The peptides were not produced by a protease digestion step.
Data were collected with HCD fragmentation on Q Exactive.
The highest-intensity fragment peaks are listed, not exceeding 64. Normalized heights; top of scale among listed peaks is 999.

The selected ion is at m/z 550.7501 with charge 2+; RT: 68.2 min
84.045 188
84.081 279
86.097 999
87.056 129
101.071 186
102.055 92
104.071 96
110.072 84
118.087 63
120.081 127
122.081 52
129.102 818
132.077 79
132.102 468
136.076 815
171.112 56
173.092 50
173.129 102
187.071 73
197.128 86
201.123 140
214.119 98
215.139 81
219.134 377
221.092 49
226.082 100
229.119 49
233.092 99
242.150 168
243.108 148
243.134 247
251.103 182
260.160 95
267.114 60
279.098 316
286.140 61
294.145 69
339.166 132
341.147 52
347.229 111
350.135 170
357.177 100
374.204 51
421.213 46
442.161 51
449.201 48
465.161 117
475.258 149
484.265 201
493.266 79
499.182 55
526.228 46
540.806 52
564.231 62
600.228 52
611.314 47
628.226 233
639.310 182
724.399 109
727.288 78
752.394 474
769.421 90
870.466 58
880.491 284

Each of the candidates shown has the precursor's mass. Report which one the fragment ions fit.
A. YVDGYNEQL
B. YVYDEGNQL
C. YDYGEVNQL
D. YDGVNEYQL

Choice C, YDYGEVNQL. For the b and y ions, the match counts are 2 for A, 4 for B, 8 for C and 3 for D.

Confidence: 99%
Fragment annotation: 84.045 immonium E-H2O, 86.097 immonium L/I, 87.056 immonium N, 101.071 immonium Q, 102.055 immonium E, 132.102 y1, 136.076 immonium Y, 242.150 y2-H2O, 243.134 y2-NH3, 251.103 a2, 260.160 y2, 279.098 b2, 286.140 GEV internal, 350.135 YGE internal, 357.177 y3-NH3, 374.204 y3, 442.161 b3, 449.201 YGEV internal, 465.161 DYGE internal, 499.182 b4, 600.228 a5, 628.226 b5, 727.288 b6